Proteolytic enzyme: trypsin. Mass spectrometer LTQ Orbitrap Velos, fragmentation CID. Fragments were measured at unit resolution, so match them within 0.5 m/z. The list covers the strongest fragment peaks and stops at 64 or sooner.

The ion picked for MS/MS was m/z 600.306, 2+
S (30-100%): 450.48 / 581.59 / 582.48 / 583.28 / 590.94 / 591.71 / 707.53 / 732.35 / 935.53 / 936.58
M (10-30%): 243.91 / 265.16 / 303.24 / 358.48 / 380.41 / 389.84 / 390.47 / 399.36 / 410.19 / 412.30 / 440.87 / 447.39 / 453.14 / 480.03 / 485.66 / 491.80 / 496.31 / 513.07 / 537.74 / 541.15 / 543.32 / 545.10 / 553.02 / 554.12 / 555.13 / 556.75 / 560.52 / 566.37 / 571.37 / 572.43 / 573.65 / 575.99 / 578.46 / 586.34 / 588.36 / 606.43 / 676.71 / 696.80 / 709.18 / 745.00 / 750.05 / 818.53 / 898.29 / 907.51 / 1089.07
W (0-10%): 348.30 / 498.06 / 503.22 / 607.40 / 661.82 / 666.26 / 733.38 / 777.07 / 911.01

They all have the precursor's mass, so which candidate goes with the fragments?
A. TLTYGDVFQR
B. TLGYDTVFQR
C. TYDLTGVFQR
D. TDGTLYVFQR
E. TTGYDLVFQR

TYDLTGVFQR, candidate C. Matched b and y ions stand at 3 for A, 3 for B, 8 for C, 4 for D and 5 for E.

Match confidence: 0.99
Assignments: y2 at 303.24, y3 at 450.48, y5 at 606.43, y6 at 707.53, y8 at 935.53, b2 at 265.16, b3 at 380.41, precursor-18(2+) at 590.94, y5 13C at 607.40, y8 13C at 936.58